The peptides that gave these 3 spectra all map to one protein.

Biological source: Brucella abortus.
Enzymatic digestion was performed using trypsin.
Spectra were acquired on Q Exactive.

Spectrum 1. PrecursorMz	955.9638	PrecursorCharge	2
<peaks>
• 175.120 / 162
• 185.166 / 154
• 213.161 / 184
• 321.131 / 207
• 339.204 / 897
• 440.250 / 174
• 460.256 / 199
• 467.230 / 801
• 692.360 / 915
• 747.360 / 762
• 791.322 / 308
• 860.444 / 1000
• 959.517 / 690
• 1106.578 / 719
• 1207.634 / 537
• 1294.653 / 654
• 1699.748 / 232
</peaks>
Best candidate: IVDC(cam)ESTFVITADEGVR
Match confidence: 0.99
Not ruled out: nothing close
Identified fragments: 175.120 [y1+], 185.166 [a2+], 213.161 [b2+], 460.256 [y4+], 747.360 [y7+], 860.444 [y8+], 959.517 [y9+], 1106.578 [y10+], 1207.634 [y11+], 1294.653 [y12+]

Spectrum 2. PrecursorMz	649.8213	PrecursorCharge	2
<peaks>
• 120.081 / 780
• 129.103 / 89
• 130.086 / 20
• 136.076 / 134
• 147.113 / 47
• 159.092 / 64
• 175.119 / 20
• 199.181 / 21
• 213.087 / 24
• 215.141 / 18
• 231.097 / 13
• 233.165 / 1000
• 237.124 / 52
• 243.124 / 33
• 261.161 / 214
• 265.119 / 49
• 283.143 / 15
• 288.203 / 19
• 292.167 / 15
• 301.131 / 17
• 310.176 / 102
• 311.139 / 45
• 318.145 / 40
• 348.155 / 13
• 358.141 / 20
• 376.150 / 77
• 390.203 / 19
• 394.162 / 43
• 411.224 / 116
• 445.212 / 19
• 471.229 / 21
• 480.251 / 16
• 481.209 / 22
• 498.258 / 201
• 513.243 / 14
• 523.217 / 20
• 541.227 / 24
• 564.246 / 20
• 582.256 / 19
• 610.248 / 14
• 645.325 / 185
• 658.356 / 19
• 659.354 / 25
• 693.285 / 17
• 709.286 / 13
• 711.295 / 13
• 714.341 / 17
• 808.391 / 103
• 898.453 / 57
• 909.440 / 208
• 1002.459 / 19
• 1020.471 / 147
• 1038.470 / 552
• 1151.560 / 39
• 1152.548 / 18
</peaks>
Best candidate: FIETYFSTYK
Match confidence: 0.99
Not ruled out: nothing close
Identified fragments: 120.081 [Imm-F], 129.103 [y1-H2O+], 130.086 [y1-NH3+], 136.076 [Imm-Y], 147.113 [y1+], 213.087 [int(ET-H2O)], 231.097 [int(ET)], 233.165 [a2+], 237.124 [int(TY-CO)], 261.161 [b2+], 265.119 [int(TY)], 283.143 [int(YF-CO)], 292.167 [y2-H2O+], 310.176 [y2+], 311.139 [int(YF)], 376.150 [int(ETY-H2O)], 390.203 [b3+], 394.162 [int(ETY)], 411.224 [y3+], 480.251 [y4-H2O+], 498.258 [y4+], 541.227 [int(ETYF)], 645.325 [y5+], 808.391 [y6+], 909.440 [y7+], 1020.471 [y8-H2O+], 1038.470 [y8+], 1151.560 [y9+]

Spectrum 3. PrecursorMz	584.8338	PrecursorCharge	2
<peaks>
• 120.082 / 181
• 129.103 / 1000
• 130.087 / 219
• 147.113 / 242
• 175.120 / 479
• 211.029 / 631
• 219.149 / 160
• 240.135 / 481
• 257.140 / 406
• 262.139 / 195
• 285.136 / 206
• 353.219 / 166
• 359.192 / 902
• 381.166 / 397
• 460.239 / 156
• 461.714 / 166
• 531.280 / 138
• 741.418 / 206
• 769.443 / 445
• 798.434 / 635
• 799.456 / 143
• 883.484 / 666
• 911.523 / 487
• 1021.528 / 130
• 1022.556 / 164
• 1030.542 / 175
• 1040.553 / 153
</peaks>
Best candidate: KEIGPIATPDK
Match confidence: 0.99
Not ruled out: nothing close
Identified fragments: 129.103 [y1-H2O+], 130.087 [y1-NH3+], 147.113 [y1+], 240.135 [b2-H2O+], 257.140 [y5-H2O++], 262.139 [y2+], 353.219 [b3-H2O+], 359.192 [y3+], 460.239 [y4+], 531.280 [y5+], 741.418 [y7+], 798.434 [y8+], 911.523 [y9+], 1022.556 [b10+], 1040.553 [y10+]

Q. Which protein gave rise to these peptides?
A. Acetyl-coenzyme A synthetase (acsA, Q57B76).

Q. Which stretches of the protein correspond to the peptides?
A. IVDCESTFVITADEGVR (173-189), FIETYFSTYK (484-493), KEIGPIATPDK (587-597).

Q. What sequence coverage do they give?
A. In residues: 38 of 651, or 6%.